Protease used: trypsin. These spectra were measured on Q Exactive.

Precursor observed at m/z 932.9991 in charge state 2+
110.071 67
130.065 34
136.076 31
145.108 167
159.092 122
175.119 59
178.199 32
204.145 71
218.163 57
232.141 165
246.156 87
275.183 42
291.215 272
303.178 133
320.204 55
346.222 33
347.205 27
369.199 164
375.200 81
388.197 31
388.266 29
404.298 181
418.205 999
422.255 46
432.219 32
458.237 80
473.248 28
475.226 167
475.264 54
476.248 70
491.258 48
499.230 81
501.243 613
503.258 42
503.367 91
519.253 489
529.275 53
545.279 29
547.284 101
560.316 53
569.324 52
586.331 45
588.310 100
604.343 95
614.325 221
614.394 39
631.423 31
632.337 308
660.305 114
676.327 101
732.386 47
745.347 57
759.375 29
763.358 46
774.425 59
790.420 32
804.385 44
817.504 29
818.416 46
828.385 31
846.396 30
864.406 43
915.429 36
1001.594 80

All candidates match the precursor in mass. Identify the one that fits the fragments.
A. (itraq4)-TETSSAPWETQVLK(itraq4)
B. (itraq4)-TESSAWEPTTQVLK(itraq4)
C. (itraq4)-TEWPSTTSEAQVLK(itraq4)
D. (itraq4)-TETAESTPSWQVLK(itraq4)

D fits best. For the b and y ions, the match counts are 8 for A, 6 for B, 8 for C and 13 for D.

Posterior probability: 99%
Fragment matches: intact tag at 145.108, imm W at 159.092, a1 at 218.163, b1 at 246.156, y1 at 291.215, a2 at 347.205, b2 at 375.200, y2 at 404.298, b3-18 at 458.237, b3 at 476.248, internal-PSWQ at 499.230, internal-SWQV at 501.243, y3 at 503.367, b4-18 at 529.275, b4 at 547.284, y9-18^2 at 586.331, y4-17 at 614.394, y4 at 631.423, b5 at 676.327, b6-18 at 745.347, b6 at 763.358, y5 at 817.504, b7-18 at 846.396, b7 at 864.406, y7 at 1001.594